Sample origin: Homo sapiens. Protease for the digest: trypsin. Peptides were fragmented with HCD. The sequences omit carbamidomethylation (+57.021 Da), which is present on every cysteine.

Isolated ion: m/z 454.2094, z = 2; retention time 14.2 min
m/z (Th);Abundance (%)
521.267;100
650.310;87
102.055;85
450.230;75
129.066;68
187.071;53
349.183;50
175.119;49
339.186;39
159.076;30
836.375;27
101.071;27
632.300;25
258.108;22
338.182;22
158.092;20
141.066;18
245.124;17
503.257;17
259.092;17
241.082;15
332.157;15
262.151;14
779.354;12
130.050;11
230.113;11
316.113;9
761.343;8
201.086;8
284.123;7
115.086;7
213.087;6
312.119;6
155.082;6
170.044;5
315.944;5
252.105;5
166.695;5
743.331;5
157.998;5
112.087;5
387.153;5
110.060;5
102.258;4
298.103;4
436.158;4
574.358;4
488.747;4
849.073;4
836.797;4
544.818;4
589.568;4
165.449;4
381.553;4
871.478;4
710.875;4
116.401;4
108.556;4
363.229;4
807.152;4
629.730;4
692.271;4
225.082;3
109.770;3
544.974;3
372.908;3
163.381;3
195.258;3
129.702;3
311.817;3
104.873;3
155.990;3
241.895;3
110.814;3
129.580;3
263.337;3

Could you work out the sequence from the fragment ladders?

The neutral mass is 906.404 Da for the 2+ precursor at m/z 454.2094.

We read the y series from the C-terminus, starting from water plus a proton (19.018):
y1 175.119: +156.101 = R
y2 262.151: +87.032 = S
y3 349.183: +87.032 = S
y4 450.230: +101.047 = T
y5 521.267: +71.037 = A
y6 650.310: +129.043 = E
y7 779.354: +129.044 = E
y8 836.375: +57.021 = G
Taking the last y ion from MH+ leaves 71.04 = A

Here is the b series, read from the N-terminus and starting from a proton (1.007):
b(n) 129.066: +128.059 = a gap, perhaps Q, or A + G
b(n) 258.108: +129.042 = E
b(n) 387.153: +129.045 = E

Peptide matched to the spectrum: AGEEATSSR, computed mass 906.404 Da.

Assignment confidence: 0.99
Matched peaks:
101.071 a2+
102.055 E immonium
112.087 R-NH3 immonium
129.066 b2+
158.092 y1-NH3+
159.076 internal-GE-CO
175.119 y1+
187.071 internal-GE
201.086 internal-EA
230.113 a3+
241.082 internal-EE-H2O
245.124 y2-NH3+
258.108 b3+
259.092 internal-EE
262.151 y2+
298.103 internal-GEE-H2O
316.113 internal-GEE
332.157 y3-NH3+
349.183 y3+
387.153 b4+
450.230 y4+
503.257 y5-H2O+
521.267 y5+
632.300 y6-H2O+
650.310 y6+
761.343 y7-H2O+
779.354 y7+
836.375 y8+